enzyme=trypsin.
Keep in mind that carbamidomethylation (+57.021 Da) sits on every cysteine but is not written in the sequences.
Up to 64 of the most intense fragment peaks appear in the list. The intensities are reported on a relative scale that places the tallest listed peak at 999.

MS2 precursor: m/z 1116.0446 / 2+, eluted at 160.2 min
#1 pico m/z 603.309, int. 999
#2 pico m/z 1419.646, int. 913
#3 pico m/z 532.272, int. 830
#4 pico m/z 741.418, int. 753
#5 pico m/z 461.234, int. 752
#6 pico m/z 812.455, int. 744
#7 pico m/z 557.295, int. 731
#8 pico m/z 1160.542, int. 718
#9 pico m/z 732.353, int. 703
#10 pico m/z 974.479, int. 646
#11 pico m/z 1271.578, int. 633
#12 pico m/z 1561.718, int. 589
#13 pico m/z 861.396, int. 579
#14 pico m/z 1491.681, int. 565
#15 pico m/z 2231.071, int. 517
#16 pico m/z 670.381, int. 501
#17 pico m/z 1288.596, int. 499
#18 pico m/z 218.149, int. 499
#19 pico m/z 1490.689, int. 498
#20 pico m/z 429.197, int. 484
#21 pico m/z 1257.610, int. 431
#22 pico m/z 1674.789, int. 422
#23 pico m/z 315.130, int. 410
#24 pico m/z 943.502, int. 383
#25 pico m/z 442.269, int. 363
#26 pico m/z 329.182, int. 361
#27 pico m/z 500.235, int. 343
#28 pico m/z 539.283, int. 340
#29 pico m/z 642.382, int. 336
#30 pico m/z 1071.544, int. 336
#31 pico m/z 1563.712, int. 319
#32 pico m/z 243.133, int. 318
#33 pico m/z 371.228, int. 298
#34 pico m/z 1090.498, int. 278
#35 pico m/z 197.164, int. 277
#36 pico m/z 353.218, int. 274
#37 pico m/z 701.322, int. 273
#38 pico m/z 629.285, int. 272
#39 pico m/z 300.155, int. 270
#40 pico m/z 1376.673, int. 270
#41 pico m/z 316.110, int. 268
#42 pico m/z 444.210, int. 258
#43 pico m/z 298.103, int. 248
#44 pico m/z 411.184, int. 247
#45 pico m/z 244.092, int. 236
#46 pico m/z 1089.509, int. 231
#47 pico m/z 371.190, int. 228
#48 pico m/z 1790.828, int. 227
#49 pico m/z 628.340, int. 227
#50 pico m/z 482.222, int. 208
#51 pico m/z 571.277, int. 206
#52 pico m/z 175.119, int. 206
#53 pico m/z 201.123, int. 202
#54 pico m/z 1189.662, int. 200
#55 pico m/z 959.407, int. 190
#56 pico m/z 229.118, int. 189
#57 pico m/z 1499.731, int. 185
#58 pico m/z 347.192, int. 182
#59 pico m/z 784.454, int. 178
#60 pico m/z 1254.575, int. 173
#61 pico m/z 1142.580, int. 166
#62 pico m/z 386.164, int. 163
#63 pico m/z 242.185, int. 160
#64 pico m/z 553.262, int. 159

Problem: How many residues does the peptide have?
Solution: 21 residues long.

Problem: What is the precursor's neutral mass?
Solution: Subtract 1.00728 from the m/z and multiply the result by 2: 2230.075 Da.

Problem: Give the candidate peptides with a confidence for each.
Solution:
1. KLEADLAAMQADLEEAANEAK [secure, 99%]

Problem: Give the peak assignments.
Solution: y2 = 218.149 | y3 = 347.192 | y4 = 461.234 | y5 = 532.272 | y6 = 603.309 | y7 = 732.353 | y8 = 861.396 | y9 = 974.479 | y10 = 1089.509 | y11 = 1160.542 | y12 = 1288.596 | y13 = 1419.646 | y14 = 1490.689 | y15 = 1561.718 | y16 = 1674.789 | b2 = 242.185 | b3 = 371.228 | b4 = 442.269 | b5 = 557.295 | b6 = 670.381 | b7 = 741.418 | b8 = 812.455 | b9 = 943.502 | b10 = 1071.544 | b11 = 1142.580 | b12 = 1257.610 | b14 = 1499.731 | y2-NH3 = 201.123 | y3-H2O = 329.182 | y4-NH3 = 444.210 | y12-NH3 = 1271.578 | y13-H2O++ = 701.322 | b3-H2O = 353.218 | b5-H2O = 539.283 | a6 = 642.382 | a8 = 784.454 | int DL = 229.118 | int LE = 243.133 | int NE = 244.092 | int ADL = 300.155 | int QAD = 315.130 | int ADLA = 371.190 | int EAAN = 386.164 | int LEAD = 429.197 | y14 isotope = 1491.681